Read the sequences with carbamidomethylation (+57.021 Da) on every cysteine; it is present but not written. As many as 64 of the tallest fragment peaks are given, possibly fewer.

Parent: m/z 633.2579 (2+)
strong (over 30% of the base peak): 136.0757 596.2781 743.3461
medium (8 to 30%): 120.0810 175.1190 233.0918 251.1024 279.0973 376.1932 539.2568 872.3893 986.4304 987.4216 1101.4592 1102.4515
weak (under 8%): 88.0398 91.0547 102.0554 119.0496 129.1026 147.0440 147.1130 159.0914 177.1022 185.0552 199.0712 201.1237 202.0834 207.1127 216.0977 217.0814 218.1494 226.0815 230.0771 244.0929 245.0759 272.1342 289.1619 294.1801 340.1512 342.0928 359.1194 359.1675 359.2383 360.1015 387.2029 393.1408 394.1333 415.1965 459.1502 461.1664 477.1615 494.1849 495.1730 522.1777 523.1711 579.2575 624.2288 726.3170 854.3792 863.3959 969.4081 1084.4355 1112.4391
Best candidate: YDN[Deamidated]EFGYSNR (70%); YDNEFGYSNR with an M+1 precursor (30%)
The extra dalton could be deamidation or an isotope peak.
Observed mass: 1264.501 Da
Annotated peaks, assuming the first:
88.0398: imm. D
102.0554: imm. E
120.0810: imm. F
136.0757: imm. Y
175.1190: y1
202.0834: int SN
217.0814: int N[Deamidated]E-28
245.0759: int N[Deamidated]E
251.1024: a2
272.1342: y2-17
279.0973: b2
289.1619: y2
342.0928: int DN[Deamidated]E-18
359.1675: y3-17
360.1015: int DN[Deamidated]E
376.1932: y3
495.1730: a4
523.1711: b4
539.2568: y4
579.2575: y5-17
596.2781: y5
726.3170: y6-17
743.3461: y6
854.3792: y7-18
872.3893: y7
969.4081: y8-18
987.4216: y8
1084.4355: y9-18
1102.4515: y9

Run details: Material from Homo sapiens was analysed. Sample conditions: run type: fraction series; strain: Hep3B; material: cells; health: hepatocellular carcinoma; method: Q Exactive, data-dependent LC-MS/MS; fraction: fraction 18. The peptide ions were fragmented by HCD.